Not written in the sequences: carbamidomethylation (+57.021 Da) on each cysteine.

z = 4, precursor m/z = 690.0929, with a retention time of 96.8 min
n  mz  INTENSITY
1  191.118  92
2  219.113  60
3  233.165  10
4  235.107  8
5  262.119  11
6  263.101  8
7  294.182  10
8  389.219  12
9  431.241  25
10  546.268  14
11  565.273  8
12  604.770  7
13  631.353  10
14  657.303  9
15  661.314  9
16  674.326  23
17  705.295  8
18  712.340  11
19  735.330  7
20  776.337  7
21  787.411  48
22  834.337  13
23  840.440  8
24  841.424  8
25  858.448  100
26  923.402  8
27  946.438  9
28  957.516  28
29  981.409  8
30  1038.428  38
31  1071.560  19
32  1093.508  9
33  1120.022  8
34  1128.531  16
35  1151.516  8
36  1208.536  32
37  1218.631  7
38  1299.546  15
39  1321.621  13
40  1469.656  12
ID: AFIGIGFGDRGDAFDFNVALQDHFK
P(correct): 99%
Modifications: none; Precursor mass error: +2.8 ppm; Bonds covered: 12 of 24; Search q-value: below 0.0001; Source protein: Adaptin ear-binding coat-associated protein 2 (NECAP2, Q9NVZ3); Location: 103-127; Neutral mass: 2756.342 Da; Order not shown by the fragments: A1-F2, I3-G4, G6-D15, F24-K25
Assignments: 191.118 (a2), 219.113 (b2), 235.107 (int FD-CO), 262.119 (int FN), 263.101 (int FD), 294.182 (y2), 389.219 (b4), 431.241 (y3), 546.268 (y4), 657.303 (y5-NH3), 674.326 (y5), 787.411 (y6), 840.440 (y7-H2O), 841.424 (y7-NH3), 858.448 (y7), 957.516 (y8), 1071.560 (y9), 1120.022 (y20-NH3++), 1128.531 (y20++), 1218.631 (y10)

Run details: organism=Homo sapiens. The study maps proteins released by human myeloid cells undergoing TNF-induced apoptosis or necroptosis using label-free proteomics in time-course experiments. These runs are total proteomes of cells treated with vehicle, a caspase inhibitor, or TNF plus a SMAC mimetic for 1 to 7 hours. The sample: treatment: vehicle (DMSO); time: 7 h; method: label-free. Proteins were digested with trypsin. Fragmentation was carried out by HCD.